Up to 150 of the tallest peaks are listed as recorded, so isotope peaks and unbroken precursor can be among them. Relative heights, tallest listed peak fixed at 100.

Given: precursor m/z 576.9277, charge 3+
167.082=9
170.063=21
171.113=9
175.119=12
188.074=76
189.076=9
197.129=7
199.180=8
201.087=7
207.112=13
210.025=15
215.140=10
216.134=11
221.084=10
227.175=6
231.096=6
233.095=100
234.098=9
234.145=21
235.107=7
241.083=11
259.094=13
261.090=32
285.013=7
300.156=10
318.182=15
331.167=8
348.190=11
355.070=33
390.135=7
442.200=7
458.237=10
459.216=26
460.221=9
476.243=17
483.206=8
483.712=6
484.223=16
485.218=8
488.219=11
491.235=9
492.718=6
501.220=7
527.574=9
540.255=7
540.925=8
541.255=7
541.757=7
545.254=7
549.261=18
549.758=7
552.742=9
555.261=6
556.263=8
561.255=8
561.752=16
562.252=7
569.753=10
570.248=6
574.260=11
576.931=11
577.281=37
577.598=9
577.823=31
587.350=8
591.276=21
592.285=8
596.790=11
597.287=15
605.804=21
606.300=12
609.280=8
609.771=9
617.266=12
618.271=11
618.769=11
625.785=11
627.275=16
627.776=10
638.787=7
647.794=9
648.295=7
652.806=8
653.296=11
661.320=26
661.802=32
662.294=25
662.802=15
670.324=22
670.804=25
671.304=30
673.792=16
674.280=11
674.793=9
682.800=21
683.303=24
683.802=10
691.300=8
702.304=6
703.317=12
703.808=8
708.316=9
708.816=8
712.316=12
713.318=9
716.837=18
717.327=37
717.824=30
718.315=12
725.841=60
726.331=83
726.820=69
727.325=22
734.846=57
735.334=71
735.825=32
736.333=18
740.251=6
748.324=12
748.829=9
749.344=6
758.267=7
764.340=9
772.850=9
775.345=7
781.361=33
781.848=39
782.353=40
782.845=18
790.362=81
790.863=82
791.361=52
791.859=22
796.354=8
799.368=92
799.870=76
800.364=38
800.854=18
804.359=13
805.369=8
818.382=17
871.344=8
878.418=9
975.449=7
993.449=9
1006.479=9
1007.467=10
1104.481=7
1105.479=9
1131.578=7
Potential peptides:
- MEEEILLLEDQNSK and a calcium ion in place of two protons (+37.947 Da), position not fixed by the fragments | 0.90
From protein: Myosin-10 (MYH10, P35580); Observed mass: 1727.761 Da
Ions assigned:
internal IL-CO	199.18
y2-H2O	216.13
internal IL	227.18
internal EE-CO	231.10
a2	233.10
a2 13C	234.10
y2	234.15
internal EE-H2O	241.08
internal EE	259.09
b2	261.09
y3	348.19
b3	390.14
y4-H2O	458.24
y4-NH3	459.22
y4-NH3 13C	460.22
y4	476.24
y8²⁺	492.72
internal EEEI	501.22
y9-H2O²⁺	540.26
y9²⁺	549.26
y9²⁺ 13C	549.76
precursor³⁺	576.93
y5	591.28
y5 13C	592.29
y10-NH3²⁺	597.29
y10²⁺	605.80
y10²⁺ 13C	606.30
y11-H2O²⁺	661.32
y11²⁺	670.32
y12-H2O²⁺	725.84
y12-NH3²⁺	726.33
y12²⁺	734.85
y6-H2O	740.25
y6	758.27
y13-H2O²⁺	790.36
y13-H2O²⁺ 13C	790.86
y13-H2O²⁺ 13C2	791.36
y13-H2O²⁺ 13C3	791.86
y13²⁺	799.37
y13²⁺ 13C	799.87
y7	871.34

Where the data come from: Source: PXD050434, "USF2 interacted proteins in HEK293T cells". Origin (species): Homo sapiens. Experimental condition: strain: HEK293T; material: cells; genotype: overexpression of GFP-USF2; treatment: GFP-Trap pull-down (bait GFP-USF2); extract: GFP-Trap eluate. The digesting enzyme was trypsin. Measured on Orbitrap Exploris 240 (HCD).